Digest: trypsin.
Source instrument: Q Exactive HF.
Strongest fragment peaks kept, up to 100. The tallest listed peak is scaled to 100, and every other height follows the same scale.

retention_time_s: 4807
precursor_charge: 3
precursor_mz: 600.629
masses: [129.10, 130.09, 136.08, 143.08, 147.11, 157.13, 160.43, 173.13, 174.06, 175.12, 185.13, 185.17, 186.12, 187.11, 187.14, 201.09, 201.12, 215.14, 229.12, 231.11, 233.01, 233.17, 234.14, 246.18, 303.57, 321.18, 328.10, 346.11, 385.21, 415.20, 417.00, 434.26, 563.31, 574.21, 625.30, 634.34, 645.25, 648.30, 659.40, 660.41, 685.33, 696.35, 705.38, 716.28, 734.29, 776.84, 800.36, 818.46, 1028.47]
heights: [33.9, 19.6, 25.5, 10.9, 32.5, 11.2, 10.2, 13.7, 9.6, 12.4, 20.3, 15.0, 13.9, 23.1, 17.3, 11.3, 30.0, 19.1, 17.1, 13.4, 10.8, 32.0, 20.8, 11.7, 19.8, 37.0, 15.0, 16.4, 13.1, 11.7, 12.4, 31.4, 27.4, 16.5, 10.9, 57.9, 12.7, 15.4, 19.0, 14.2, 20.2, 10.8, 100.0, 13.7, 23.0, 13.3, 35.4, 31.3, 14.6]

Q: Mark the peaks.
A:
129.10,y(1)-H2O
130.09,y(1)-NH3
143.08,internal AA
147.11,y(1)
157.13,internal LA-CO
173.13,internal IS-CO
185.13,internal LA
187.14,internal TL-CO
201.09,internal AE
201.12,internal IS
215.14,internal TL
229.12,internal LD
234.14,y(2)
321.18,y(3)
346.11,b(3)-H2O
434.26,y(4)
563.31,y(5)
574.21,b(5)-H2O
634.34,y(6)
645.25,b(6)-H2O
705.38,y(7)
734.29,b(7)
818.46,y(8)

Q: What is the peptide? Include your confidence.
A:
1. ESM[+15.9949]LDAAFTLAAEISSK: 99%

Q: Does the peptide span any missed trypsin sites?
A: Missed cleavages: none.

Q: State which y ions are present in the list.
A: y1, y2, y3, y4, y5, y6, y7 and y8.

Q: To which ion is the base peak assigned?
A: The signal at m/z 705.38 is annotated y(7): the last 7 residues (AAEISSK), charge 1+.